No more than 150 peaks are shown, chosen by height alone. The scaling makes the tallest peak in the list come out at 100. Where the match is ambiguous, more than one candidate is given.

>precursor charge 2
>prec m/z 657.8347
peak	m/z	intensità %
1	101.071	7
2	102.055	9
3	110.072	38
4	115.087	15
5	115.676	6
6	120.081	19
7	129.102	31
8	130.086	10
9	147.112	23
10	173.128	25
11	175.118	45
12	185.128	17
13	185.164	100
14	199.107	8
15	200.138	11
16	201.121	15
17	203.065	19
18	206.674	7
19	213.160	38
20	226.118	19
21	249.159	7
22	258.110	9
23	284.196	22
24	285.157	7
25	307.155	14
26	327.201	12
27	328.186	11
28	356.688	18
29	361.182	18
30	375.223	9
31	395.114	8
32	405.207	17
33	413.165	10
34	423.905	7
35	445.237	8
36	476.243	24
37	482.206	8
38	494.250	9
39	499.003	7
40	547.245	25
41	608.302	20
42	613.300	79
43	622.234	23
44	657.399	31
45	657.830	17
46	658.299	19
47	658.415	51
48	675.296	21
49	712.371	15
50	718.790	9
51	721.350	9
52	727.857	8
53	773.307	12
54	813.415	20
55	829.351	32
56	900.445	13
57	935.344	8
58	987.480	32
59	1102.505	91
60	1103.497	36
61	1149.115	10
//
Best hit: VLDSSTVHATER
Confidence: 0.99
Not ruled out: none in contention
PTMs: none
Molecular formula: C54H91N17O21
Share of listed intensity explained: 51%
Backbone bonds with an ion: 10 of 11
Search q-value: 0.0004
Measured neutral mass: 1313.655 Da
Order not fixed by the main ion series: T10-E11
Assigned peaks: 185.16 [a2] | 1102.51 [y10] | 613.30 [y5] | 175.12 [y1] | 213.16 [b2] | 110.07 [imm H] | 987.48 [y9] | 173.13 [int(TV-CO)] | 476.24 [y4] | 813.42 [y7] | 608.30 [y11++] | 203.07 [int(DS)] | 356.69 [y6++] | 405.21 [y3] | 657.83 [precursor++] | 712.37 [y6] | 201.12 [int(TV)] | 900.45 [y8] | 328.19 [b3] | 494.25 [y9++] | 102.06 [imm E]

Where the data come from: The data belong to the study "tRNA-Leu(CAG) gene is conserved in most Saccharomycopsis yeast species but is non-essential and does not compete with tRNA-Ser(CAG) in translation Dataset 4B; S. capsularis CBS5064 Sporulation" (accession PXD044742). The specimen is from Saccharomycopsis capsularis. The study asks whether the conserved tRNA-Leu(CAG) gene of Saccharomycopsis yeasts causes CUG codons to be read as leucine as well as serine, particularly in meiosis and sporulation genes. This dataset holds shotgun proteomics of sporulating Saccharomycopsis capsularis strain CBS 5064 cultures, searched for CUG-site amino acid identity. Sample details: strain: CBS 5064; material: cells; treatment: sporulation conditions; medium: YM agar; time: 24 days at 25 °C. Proteolysis was carried out with trypsin. MS instrument: Q Exactive. Fragment peaks have been charge-reduced to 1+ wherever their charge could be determined.